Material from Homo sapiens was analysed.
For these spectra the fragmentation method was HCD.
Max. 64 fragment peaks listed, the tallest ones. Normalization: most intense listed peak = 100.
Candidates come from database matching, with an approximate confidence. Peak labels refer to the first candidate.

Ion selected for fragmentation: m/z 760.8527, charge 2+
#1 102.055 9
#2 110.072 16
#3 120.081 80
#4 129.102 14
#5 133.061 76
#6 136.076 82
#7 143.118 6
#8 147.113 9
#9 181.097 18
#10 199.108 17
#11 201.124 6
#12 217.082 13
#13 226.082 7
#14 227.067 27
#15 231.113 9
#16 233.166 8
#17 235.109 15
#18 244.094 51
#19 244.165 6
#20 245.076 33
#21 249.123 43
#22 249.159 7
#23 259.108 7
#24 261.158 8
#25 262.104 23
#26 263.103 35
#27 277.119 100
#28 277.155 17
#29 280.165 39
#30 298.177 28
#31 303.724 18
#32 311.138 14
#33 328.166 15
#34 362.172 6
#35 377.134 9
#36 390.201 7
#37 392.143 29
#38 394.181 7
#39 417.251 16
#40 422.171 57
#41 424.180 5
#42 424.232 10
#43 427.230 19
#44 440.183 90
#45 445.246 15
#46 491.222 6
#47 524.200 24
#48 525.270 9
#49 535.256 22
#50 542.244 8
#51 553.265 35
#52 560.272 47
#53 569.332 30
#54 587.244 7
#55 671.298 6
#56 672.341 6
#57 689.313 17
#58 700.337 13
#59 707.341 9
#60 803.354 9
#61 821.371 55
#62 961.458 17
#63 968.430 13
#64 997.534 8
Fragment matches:
133.061 y1
262.104 y2
377.134 y3
524.200 y4
821.371 y7
968.430 y8
277.119 b2
440.183 b3
553.265 b4
700.337 b5
244.094 y2-H2O
245.076 y2-NH3
803.354 y7-H2O
259.108 b2-H2O
422.171 b3-H2O
535.256 b4-H2O
102.055 a1
249.123 a2
525.270 a4
672.341 a5
181.097 internal-PT-H2O
199.108 internal-PT
201.124 internal-TV
233.166 internal-LF-CO
235.109 internal-FD-CO
249.159 internal-YL-CO
261.158 internal-LF
263.103 internal-FD
277.155 internal-YL
280.165 internal-PTV-H2O
298.177 internal-PTV
311.138 internal-FY
362.172 internal-VFD
445.246 internal-FPTV
560.272 internal-PTVFD
689.313 internal-PTVFDE
120.081 immonium F
136.076 immonium Y
What it could be:
- EFYLFPTVFDEN	0.99
Modified residues: none | Monoisotopic mass: 1519.6871 Da | Precursor mass error: +2.5 ppm | Share of listed intensity explained: 78% | Backbone bonds with an ion: 8 of 11 | Source protein: Ceruloplasmin (CP, P00450) | Protein positions: 577-588 | Precursor neutral mass: 1519.691 Da | Order not shown by the fragments: E1-F2, P6-V8